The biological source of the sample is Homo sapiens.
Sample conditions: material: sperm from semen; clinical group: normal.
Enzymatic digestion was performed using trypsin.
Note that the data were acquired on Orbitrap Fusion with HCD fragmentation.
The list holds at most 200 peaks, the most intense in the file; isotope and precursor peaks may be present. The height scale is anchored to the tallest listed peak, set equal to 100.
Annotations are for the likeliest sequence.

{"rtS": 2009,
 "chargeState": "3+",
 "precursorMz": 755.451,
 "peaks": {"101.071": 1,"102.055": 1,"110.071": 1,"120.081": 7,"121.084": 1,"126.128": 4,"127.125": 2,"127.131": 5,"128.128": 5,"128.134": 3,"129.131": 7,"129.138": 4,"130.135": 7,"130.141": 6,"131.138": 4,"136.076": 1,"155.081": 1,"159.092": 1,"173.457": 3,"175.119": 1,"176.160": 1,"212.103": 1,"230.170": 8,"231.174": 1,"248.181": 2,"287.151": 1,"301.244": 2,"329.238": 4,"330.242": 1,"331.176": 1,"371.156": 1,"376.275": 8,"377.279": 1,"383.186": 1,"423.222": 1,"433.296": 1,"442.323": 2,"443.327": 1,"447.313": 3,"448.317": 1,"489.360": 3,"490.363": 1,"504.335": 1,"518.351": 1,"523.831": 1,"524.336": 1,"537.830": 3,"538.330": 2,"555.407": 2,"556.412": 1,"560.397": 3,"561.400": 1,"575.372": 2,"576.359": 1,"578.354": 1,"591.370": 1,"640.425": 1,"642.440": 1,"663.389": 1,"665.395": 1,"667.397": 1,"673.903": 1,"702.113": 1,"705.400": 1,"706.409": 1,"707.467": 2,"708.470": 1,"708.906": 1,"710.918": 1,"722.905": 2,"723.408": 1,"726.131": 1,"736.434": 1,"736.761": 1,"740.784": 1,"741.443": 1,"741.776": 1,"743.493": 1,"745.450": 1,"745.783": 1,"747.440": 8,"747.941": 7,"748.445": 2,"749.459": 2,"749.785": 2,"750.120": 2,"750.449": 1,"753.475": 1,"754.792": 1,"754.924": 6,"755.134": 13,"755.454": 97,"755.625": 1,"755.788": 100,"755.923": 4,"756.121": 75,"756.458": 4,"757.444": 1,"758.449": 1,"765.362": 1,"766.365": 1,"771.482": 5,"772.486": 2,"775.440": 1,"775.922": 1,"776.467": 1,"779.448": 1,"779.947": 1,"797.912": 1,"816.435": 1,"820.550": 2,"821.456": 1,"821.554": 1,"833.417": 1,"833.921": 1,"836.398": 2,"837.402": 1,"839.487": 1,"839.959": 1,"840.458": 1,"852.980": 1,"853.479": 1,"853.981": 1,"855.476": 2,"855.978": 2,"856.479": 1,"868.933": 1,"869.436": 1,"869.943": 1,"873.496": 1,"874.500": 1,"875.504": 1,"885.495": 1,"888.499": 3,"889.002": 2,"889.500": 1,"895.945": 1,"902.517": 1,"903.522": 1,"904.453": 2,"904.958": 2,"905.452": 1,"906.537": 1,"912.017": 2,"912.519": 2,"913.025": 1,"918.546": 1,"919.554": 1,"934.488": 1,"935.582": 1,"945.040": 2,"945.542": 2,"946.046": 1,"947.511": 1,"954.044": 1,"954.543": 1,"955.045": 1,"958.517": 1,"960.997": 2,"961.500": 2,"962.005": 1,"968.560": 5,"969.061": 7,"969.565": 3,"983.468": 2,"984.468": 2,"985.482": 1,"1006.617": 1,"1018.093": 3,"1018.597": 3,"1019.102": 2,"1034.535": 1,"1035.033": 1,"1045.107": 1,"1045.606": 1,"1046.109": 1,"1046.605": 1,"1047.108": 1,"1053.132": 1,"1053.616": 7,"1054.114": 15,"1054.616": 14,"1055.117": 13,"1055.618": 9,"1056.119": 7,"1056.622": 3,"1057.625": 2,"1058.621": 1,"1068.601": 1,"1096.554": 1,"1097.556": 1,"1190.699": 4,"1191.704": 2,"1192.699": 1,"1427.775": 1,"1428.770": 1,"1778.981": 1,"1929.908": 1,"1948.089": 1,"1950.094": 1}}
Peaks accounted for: [(376.275, "y_1"), (489.360, "y_2"), (560.397, "y_3"), (707.467, "y_4"), (820.550, "y_5"), (1006.617, "y_7"), (1190.699, "y_9"), (673.903, "y_10²⁺"), (747.440, "y_11²⁺"), (855.476, "y_13²⁺"), (912.017, "y_14²⁺"), (968.560, "y_15²⁺"), (329.238, "b_1"), (442.323, "b_2"), (555.407, "b_3"), (642.440, "b_4"), (771.482, "b_5"), (918.546, "b_6"), (537.830, "b_7²⁺"), (722.905, "b_11²⁺"), (779.448, "b_12²⁺"), (852.980, "b_13²⁺"), (888.499, "b_14²⁺"), (945.040, "b_15²⁺"), (665.395, "y_10-NH3²⁺"), (753.475, "b_5-H2O"), (1427.775, "b_11-NH3"), (301.244, "a_1"), (755.454, "precursor³⁺"), (371.156, "internal PSGE"), (102.055, "immonium E"), (120.081, "immonium F"), (230.170, "cleaved tag"), (126.128, "tag reporter"), (127.125, "tag reporter"), (127.131, "tag reporter"), (128.128, "tag reporter"), (128.134, "tag reporter"), (129.131, "tag reporter"), (129.138, "tag reporter"), (130.135, "tag reporter"), (130.141, "tag reporter"), (131.138, "tag reporter"), (121.084, "immonium F iso1"), (231.174, "cleaved tag iso1"), (330.242, "b_1 iso1"), (377.279, "y_1 iso1"), (443.327, "b_2 iso1"), (490.363, "y_2 iso1"), (538.330, "b_7²⁺ iso1"), (556.412, "b_3 iso1"), (561.400, "y_3 iso1"), (708.470, "y_4 iso1"), (723.408, "b_11²⁺ iso1"), (747.941, "y_11²⁺ iso1"), (748.445, "y_11²⁺ iso2"), (755.788, "precursor³⁺ iso1"), (756.121, "precursor³⁺ iso2"), (756.458, "precursor³⁺ iso3"), (772.486, "b_5 iso1"), (779.947, "b_12²⁺ iso1"), (821.554, "y_5 iso1"), (853.479, "b_13²⁺ iso1"), (853.981, "b_13²⁺ iso2"), (855.978, "y_13²⁺ iso1"), (856.479, "y_13²⁺ iso2"), (889.002, "b_14²⁺ iso1"), (889.500, "b_14²⁺ iso2"), (912.519, "y_14²⁺ iso1"), (913.025, "y_14²⁺ iso2"), (919.554, "b_6 iso1"), (945.542, "b_15²⁺ iso1"), (946.046, "b_15²⁺ iso2"), (969.061, "y_15²⁺ iso1"), (969.565, "y_15²⁺ iso2"), (1191.704, "y_9 iso1"), (1192.699, "y_9 iso2"), (1428.770, "b_11-NH3 iso1")]
Candidates, best first:
#1 [TMT6plex]-VLLSEFRPSGELFAIK[TMT6plex] | 0.99
PTMs: a TMT 6/10/11-plex tag on the N-terminus and a TMT 6/10/11-plex tag on K16; Theoretical neutral mass: 2263.3346 Da